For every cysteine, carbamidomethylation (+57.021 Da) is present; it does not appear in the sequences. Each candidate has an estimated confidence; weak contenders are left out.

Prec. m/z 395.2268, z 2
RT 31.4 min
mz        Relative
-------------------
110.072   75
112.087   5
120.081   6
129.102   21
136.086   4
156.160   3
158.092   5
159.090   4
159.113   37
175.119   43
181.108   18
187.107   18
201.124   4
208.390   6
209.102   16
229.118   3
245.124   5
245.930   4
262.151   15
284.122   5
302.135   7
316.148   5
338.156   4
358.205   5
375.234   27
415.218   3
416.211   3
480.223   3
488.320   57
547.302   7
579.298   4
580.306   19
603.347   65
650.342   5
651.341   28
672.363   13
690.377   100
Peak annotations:
m/z 112.087: imm(R-NH3)
m/z 158.092: y_1-NH3
m/z 159.113: a_2
m/z 175.119: y_1
m/z 187.107: b_2
m/z 201.124: internal IS
m/z 229.118: internal DL
m/z 245.124: y_2-NH3
m/z 262.151: y_2
m/z 284.122: b_3-H2O
m/z 302.135: b_3
m/z 316.148: internal SDL
m/z 358.205: y_3-NH3
m/z 375.234: y_3
m/z 415.218: b_4
m/z 488.320: y_4
m/z 603.347: y_5
m/z 672.363: y_6-H2O
m/z 690.377: y_6
Potential peptides:
  VSDLISR: 95%
Calculated monoisotopic mass: 788.4392 Da
Precursor mass error: -0.2 ppm
Bond coverage: 6 of 6
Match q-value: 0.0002
Order taken from the database: none

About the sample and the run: The material is from Homo sapiens. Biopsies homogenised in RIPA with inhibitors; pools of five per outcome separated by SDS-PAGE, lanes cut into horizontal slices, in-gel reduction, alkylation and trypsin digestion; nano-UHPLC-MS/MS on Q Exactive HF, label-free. Recorded for this sample: run type: fraction series; material: kidney cortex biopsy, pooled; fraction: gel slice 07. Enzyme used for proteolysis: trypsin. Note that the instrument was Q Exactive HF.